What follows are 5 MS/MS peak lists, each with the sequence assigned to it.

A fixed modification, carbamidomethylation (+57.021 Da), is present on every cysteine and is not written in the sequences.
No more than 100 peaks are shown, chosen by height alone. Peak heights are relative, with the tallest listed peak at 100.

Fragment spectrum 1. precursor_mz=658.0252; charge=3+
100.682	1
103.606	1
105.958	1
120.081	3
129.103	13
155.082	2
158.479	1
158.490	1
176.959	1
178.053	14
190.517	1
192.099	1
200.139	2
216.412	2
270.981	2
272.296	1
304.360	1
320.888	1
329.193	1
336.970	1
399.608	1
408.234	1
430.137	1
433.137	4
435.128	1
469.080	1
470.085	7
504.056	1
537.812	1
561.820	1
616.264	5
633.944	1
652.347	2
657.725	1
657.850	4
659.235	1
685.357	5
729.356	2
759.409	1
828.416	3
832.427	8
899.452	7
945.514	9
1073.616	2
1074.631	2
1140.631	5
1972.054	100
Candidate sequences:
1. TRDNEIVAKLFNELGPR (90%)
Molecular formula: C86H142N26O27 | Calculated mass: 1971.0538 Da | Explained intensity: 67% | Taxon: Escherichia coli
Peak labels: 120.08 = F immonium; 329.19 = y3; 561.82 = b10-H2O(2+); 616.26 = b5; 652.35 = p-NH3(3+); 685.36 = y6; 729.36 = b6; 828.42 = b7; 832.43 = y7; 899.45 = b8; 945.51 = y8; 1073.62 = y9; 1140.63 = b10; 1972.05 = p

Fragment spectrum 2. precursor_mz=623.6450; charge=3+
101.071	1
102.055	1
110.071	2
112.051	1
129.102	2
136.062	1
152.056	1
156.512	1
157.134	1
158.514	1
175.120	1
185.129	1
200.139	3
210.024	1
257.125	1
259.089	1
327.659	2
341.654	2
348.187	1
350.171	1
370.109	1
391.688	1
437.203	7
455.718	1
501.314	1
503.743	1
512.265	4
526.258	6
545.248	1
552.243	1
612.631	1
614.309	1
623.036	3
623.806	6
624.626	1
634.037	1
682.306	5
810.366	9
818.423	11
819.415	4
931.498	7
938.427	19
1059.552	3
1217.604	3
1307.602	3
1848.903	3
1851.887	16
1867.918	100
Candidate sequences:
1. GREMAHQQIGMEVLNR (90%)
Molecular formula: C76H129N27O24S2 | Calculated mass: 1867.9145 Da | Explained intensity: 29% | Taxon: Escherichia coli
Peak labels: 101.07 = Q immonium; 102.06 = E immonium; 110.07 = H immonium; 175.12 = y1; 341.65 = b6(2+); 501.31 = y4; 526.26 = b9(2+); 545.25 = b5; 682.31 = b6; 810.37 = b7; 818.42 = y7; 931.50 = y8; 938.43 = b8; 1059.55 = y9

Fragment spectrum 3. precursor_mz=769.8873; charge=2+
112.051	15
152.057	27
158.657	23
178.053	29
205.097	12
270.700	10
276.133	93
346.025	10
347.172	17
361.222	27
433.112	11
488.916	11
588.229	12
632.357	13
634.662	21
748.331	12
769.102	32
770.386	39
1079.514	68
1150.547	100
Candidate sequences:
1. FGAIAGCMVTEGVVK (90%)
Molecular formula: C67H111N17O20S2 | Calculated mass: 1537.7633 Da | Explained intensity: 49% | Taxon: Escherichia coli
Peak labels: 205.10 = b2; 276.13 = b3; 632.36 = y6; 1079.51 = y10; 1150.55 = y11

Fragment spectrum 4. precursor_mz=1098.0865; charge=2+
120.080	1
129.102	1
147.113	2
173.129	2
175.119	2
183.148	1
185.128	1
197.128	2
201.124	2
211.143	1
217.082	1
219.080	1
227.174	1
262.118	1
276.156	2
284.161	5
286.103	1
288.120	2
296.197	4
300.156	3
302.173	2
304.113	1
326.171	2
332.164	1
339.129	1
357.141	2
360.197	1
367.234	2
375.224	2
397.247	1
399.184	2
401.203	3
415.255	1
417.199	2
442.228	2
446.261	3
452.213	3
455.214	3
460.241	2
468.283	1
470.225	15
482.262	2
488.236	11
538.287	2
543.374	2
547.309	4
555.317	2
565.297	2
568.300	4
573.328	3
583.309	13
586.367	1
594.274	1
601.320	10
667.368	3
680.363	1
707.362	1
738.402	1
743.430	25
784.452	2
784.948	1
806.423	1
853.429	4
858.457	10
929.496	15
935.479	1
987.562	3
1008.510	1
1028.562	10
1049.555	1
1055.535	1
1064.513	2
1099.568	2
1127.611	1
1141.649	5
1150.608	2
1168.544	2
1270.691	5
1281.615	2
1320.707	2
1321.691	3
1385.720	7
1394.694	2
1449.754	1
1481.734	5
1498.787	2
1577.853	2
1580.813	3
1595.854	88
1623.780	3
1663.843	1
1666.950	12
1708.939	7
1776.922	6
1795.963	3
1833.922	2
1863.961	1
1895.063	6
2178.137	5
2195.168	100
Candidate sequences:
1. ANDIDVPAALIDSEIDVLRR (90%)
Molecular formula: C94H159N27O33 | Calculated mass: 2194.1594 Da | Explained intensity: 25% | Taxon: Escherichia coli
Peak labels: 175.12 = y1; 543.37 = y4; 784.45 = y14(2+); 784.95 = y14(2+) 13C; 987.56 = y8; 1666.95 = y15; 1895.06 = y17; 2195.17 = p

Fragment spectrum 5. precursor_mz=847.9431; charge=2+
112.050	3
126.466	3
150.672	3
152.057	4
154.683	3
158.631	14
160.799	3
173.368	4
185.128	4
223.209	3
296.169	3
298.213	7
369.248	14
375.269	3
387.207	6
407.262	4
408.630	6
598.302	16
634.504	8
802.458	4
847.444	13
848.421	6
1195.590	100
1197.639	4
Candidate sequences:
1. LALAMPSSALVDTYSR (90%)
Molecular formula: C74H123N19O24S | Calculated mass: 1693.8709 Da | Explained intensity: 61% | Taxon: Escherichia coli
Peak labels: 185.13 = b2; 298.21 = b3; 369.25 = b4; 387.21 = int. ALAM; 598.30 = y11(2+); 1195.59 = y11

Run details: Species of origin: Escherichia coli. Cleavage enzyme: trypsin. Instrument of acquisition: Q Exactive Plus. The software merged each recognised isotope cluster into one peak at charge 1.